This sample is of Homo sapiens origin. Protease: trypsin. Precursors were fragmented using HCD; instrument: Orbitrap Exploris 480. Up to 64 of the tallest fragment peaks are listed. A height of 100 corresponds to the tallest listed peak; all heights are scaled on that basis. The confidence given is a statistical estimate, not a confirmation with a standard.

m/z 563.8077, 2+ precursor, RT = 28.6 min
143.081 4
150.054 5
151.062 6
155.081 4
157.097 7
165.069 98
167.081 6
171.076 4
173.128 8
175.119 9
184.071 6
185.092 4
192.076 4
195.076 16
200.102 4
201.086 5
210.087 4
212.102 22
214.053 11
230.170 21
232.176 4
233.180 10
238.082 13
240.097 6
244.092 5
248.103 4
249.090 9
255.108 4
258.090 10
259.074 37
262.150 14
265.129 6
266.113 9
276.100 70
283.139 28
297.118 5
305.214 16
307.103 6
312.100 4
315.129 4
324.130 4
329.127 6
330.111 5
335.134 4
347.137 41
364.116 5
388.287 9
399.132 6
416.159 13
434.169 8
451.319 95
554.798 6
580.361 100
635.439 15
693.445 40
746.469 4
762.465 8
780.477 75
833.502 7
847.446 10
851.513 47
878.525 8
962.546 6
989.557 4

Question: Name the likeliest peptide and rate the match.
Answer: M[Oxidation]QASIEK[TMTpro] - 0.99

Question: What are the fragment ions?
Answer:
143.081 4 none
150.054 5 none
151.062 6 none
155.081 4 none
157.097 7 none
165.069 98 none
167.081 6 none
171.076 4 none
173.128 8 none
175.119 9 none
184.071 6 none
185.092 4 none
192.076 4 none
195.076 16 none
200.102 4 internal-QA
201.086 5 none
210.087 4 none
212.102 22 b2-CH4SO+
214.053 11 none
230.170 21 none
232.176 4 none
233.180 10 none
238.082 13 none
240.097 6 none
244.092 5 none
248.103 4 a2+
249.090 9 none
255.108 4 none
258.090 10 b2-H2O+
259.074 37 b2-NH3+
262.150 14 none
265.129 6 none
266.113 9 none
276.100 70 b2+
283.139 28 b3-CH4SO+
297.118 5 none
305.214 16 intact tag
307.103 6 none
312.100 4 none
315.129 4 none
324.130 4 none
329.127 6 b3-H2O+
330.111 5 b3-NH3+
335.134 4 none
347.137 41 b3+
364.116 5 none
388.287 9 none
399.132 6 none
416.159 13 b4-H2O+
434.169 8 b4+
451.319 95 y1+
554.798 6 precursor-H2O++
580.361 100 y2+
635.439 15 none
693.445 40 y3+
746.469 4 none
762.465 8 y4-H2O+
780.477 75 y4+
833.502 7 y5-H2O+
847.446 10 none
851.513 47 y5+
878.525 8 none
962.546 6 y6-NH3+
989.557 4 none

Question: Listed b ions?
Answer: b2, b3 and b4.

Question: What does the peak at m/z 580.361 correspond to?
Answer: Identity of m/z 580.361: y2+ - the last 2 residues (EK), charge 1+.

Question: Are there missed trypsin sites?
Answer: No missed sites.

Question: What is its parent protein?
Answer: Nucleophosmin (NPM1, P06748), residues 251 to 257.